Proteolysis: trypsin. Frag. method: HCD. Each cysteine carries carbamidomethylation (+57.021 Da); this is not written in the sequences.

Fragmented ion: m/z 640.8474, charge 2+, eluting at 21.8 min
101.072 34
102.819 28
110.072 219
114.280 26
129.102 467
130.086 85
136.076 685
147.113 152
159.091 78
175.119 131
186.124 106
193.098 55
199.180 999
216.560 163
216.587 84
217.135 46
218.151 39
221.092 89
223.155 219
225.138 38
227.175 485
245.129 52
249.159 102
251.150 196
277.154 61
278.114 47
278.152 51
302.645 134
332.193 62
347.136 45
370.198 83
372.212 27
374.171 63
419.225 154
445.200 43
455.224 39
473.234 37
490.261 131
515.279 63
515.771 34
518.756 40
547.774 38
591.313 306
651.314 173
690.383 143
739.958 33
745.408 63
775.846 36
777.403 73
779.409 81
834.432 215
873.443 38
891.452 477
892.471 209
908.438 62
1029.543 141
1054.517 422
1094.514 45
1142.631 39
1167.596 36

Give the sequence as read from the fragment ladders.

The precursor appears at m/z 640.8474 with charge 2+; its neutral mass is 1279.680 Da.

y series, read from the C-terminus, beginning at water plus a proton (19.018):
y1 147.113: +128.095 = K
y2 218.151: +71.038 = A
y3 332.193: +114.042 = N
y4 419.225: +87.032 = S
y5 490.261: +71.036 = A
y? 777.403: +287.142 = a gap that may be M + R, or T + W (this step gives no order)
y? 834.432: +57.029 = G
y? 891.452: +57.020 = G
y? 1054.517: +163.065 = Y
y? 1167.596: +113.079 = L/I
From the final y ion to the whole peptide (MH+): 113.09 = L/I

Start at 1.007 (a proton) and follow the b series from the N-terminus:
b2 227.175: +226.168 = possibly L/I + L/I
b? 591.313: +364.138 = a gap (residues unknown)
b? 690.383: +99.070 = V

From b 591.313, y 777.403 and the neutral mass: 87.02 = S
From b 690.383, y 490.261 and the neutral mass: 101.05 = T

Peptide: ILYGGSVTASNAK | calculated mass: 1279.677 Da. The masses do not tell L from I, so that choice is not read from the ladders.

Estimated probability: 0.99
Annotated peaks: 147.113 [y1], 218.151 [y2], 332.193 [y3], 419.225 [y4], 490.261 [y5], 777.403 [y8], 834.432 [y9], 891.452 [y10], 1054.517 [y11], 1167.596 [y12], 227.175 [b2], 591.313 [b6], 690.383 [b7], 129.102 [y1-H2O], 130.086 [y1-NH3], 473.234 [y5-NH3], 873.443 [y10-H2O], 518.756 [y11-H2O(2+)], 199.180 [a2], 193.098 [internal YG-CO], 221.092 [internal YG], 249.159 [internal LY-CO], 277.154 [internal LY], 278.114 [internal YGG], 136.076 [imm(Y)]